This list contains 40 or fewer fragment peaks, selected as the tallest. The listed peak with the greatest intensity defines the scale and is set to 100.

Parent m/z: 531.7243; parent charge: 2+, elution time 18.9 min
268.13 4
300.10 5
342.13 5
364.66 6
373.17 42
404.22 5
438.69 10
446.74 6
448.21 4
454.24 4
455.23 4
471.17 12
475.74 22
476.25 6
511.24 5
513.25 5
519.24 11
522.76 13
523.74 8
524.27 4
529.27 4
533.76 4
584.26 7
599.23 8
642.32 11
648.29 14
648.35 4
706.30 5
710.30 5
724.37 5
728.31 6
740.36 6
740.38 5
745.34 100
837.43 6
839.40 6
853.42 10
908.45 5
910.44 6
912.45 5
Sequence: EGMPEDEQK
Confidence: 99%
PTMs: none | Elemental formula: C42H67N11O19S | Calculated mass: 1061.4335 Da | Precursor error: +0.5 ppm | Cleavages seen: 5 of 8 | Measured neutral mass: 1061.434 Da
Fragment matches: 300.10 (b3-H2O); 342.13 (internal PED); 364.66 (y6-NH3^2); 373.17 (y6^2); 404.22 (y3); 438.69 (y7^2); 471.17 (internal PEDE); 519.24 (y4); 599.23 (internal PEDEQ); 648.29 (y5); 728.31 (y6-NH3); 745.34 (y6)

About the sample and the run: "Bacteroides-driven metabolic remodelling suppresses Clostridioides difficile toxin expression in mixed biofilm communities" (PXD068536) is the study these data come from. The material is from Phocaeicola dorei CL02T00C15. Sample details: strain: CL02T00C15; medium: SAB+ broth. Proteolytic enzyme: trypsin. Instrument used: timsTOF Pro.